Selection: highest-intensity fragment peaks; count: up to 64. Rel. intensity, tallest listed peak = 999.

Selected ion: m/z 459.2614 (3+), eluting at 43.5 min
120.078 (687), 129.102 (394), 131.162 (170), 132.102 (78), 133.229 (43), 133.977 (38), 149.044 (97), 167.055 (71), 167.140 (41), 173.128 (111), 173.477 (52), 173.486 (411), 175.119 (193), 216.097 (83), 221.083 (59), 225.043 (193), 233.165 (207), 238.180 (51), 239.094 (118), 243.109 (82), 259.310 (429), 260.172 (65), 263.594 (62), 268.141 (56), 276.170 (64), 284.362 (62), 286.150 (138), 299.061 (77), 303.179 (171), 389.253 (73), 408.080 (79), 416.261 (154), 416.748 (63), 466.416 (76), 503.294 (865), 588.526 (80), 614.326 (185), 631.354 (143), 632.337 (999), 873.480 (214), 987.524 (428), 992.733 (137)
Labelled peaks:
- 175.119: y1 +R
- 303.179: y2 +Q
- 416.261: y3 +L
- 632.337: y5 +ES
- 987.524: y8 +NQL
- 389.253: b3 +FLK
- 503.294: b4 +N
- 631.354: b5 +Q
- 873.480: b7 +LE
- 286.150: y2-NH3
- 614.326: b5-NH3
- 233.165: a2
- 243.109: internal NQ
- 120.078: imm F
Ranked matches:
1) FLKNQLESLQR [0.99]
PTMs: none | Elemental formula: C61H102N18O18 | Precursor mass error: +0.3 ppm | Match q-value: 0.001 | Protein: SLC35A4 upstream open reading frame protein (SLC35A4, L0R6Q1) | Species: Homo sapiens

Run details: Material from Homo sapiens was analysed. Conditions of this sample: run type: fraction series; strain: SK-N-MC expressing HLA-A*02:01; material: cells; health: Ewing sarcoma; treatment: untreated; extract: HLA class I peptides (bb7.2 immunoprecipitation); fraction: 8. Was there a digestion step? No, the peptides were measured without protease treatment. The spectra were recorded on Orbitrap Fusion.